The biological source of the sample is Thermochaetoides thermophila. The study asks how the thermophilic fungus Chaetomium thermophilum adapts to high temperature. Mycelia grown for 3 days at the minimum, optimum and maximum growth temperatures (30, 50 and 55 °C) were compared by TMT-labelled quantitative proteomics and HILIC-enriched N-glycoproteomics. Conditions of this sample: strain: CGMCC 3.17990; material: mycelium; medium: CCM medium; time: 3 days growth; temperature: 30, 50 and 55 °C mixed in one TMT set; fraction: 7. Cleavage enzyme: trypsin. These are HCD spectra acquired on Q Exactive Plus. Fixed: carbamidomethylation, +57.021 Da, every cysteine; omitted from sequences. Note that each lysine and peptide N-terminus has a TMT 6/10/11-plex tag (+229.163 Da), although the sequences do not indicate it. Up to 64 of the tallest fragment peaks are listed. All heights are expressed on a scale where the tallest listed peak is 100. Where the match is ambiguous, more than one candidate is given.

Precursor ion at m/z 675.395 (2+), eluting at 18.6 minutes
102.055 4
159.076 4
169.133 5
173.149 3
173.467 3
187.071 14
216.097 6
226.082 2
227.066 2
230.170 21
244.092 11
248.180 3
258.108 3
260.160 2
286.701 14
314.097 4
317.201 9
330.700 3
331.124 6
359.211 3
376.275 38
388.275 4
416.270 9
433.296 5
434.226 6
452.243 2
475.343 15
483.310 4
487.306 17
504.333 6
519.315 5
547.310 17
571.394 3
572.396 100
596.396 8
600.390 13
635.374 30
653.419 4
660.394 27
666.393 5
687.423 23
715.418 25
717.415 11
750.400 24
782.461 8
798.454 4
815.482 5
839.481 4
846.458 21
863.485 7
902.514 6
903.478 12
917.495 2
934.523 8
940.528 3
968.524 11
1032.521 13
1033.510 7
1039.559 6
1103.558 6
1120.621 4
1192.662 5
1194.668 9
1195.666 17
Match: SVAIN(deam)MAGK
Confidence in the match: secure
PTMs: deamidation on N5
Matched intensity: 54%
Bond coverage: 8 of 8
Residues the ladder does not order: none
Ion assignments:
376.275  y1+
433.296  y2+
504.333  y3+
635.374  y4+
750.400  y5+
863.485  y6+
934.523  y7+
317.201  b1+
416.270  b2+
487.306  b3+
600.390  b4+
715.418  b5+
846.458  b6+
917.495  b7+
388.275  a2+
572.396  a4+
687.423  a5+
666.393  p-H2O++
230.170  cleaved tag